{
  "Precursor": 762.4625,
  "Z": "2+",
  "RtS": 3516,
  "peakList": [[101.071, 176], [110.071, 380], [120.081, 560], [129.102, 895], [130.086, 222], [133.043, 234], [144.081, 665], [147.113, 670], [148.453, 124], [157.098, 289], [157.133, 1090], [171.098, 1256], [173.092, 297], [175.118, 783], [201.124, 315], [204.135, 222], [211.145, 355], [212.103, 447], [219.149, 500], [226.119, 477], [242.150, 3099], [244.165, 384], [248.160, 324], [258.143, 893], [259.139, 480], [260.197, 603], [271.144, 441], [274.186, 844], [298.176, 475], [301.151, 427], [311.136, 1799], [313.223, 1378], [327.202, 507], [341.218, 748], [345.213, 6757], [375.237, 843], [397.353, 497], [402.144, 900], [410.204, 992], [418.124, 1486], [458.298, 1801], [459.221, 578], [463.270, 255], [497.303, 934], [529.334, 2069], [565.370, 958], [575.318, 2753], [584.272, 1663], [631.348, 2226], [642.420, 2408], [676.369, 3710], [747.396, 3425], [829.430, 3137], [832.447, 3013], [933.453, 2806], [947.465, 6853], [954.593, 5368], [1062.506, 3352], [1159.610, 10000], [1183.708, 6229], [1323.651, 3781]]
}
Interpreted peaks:
| m/z | ion |
|---|---|
| 147.113 | y1 |
| 248.160 | y2 |
| 345.213 | y3 |
| 458.298 | y4 |
| 529.334 | y5 |
| 642.420 | y6 |
| 954.593 | y9 |
| 1183.708 | y11 |
| 242.150 | b3 |
| 341.218 | b4 |
| 129.102 | y1-H2O |
| 130.086 | y1-NH3 |
| 327.202 | y3-H2O |
| 157.133 | a2 |
| 313.223 | a4 |
| 258.143 | internal GVT |
| 301.151 | internal TQA |
| 101.071 | immonium Q |
Hits:
  ALGVTQAQLLALPTK	near certain
PTMs: none; Elemental formula: C69H122N18O20; Source protein: FAS1 domain-containing protein (CHLRE_06g278170v5, A0A2K3DP33); Protein positions: 104-118; Taxon: Chlamydomonas reinhardtii; Order not shown by the fragments: A1-G3, T5-Q6, A7-L9

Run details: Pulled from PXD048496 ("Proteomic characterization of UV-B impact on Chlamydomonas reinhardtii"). Organism of origin: Chlamydomonas reinhardtii. Proteins were cut into peptides with trypsin. Which instrument? Q Exactive HF.